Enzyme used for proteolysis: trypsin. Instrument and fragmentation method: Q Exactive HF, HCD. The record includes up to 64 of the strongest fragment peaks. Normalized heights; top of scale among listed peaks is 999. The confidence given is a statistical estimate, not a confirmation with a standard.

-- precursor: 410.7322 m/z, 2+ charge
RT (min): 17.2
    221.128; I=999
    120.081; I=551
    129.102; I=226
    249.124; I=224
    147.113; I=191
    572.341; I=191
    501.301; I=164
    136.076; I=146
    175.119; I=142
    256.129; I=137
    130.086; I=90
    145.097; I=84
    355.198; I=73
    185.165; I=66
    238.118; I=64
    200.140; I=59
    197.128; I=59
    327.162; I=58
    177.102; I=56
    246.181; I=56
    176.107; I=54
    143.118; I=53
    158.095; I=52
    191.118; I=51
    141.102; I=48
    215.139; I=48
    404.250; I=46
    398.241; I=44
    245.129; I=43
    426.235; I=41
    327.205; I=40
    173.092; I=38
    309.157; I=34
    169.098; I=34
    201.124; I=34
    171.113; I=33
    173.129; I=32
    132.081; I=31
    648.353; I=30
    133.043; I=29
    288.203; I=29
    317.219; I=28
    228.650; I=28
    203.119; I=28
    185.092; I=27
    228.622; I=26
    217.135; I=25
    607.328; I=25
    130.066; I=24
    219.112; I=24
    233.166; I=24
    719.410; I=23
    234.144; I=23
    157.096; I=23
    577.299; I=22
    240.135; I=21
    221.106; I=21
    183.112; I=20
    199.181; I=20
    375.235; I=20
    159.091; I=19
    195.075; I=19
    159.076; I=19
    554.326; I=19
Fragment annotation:
221.128  a2
120.081  Imm-F
129.102  y1-H2O
249.124  b2
147.113  y1
572.341  y6
501.301  y5
256.129  int APS
130.086  y1-NH3
355.198  int PSAV
238.118  int APS-H2O
246.181  y2
143.118  int AV-CO
191.118  int FA-CO
141.102  int AP-CO
404.250  y4
169.098  int AP
171.113  int AV
317.219  y3
185.092  int PS
219.112  int FA
719.410  y7
157.096  int PS-CO
159.076  int SA
554.326  y6-H2O
Candidate: TFAPSAVK - 0.99
PTMs: none
Theoretical neutral mass: 819.4491 Da
Share of listed intensity explained: 68%
Cleavages seen: 7 of 7
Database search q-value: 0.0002
Precursor neutral mass: 819.450 Da
Residues the ladder does not order: none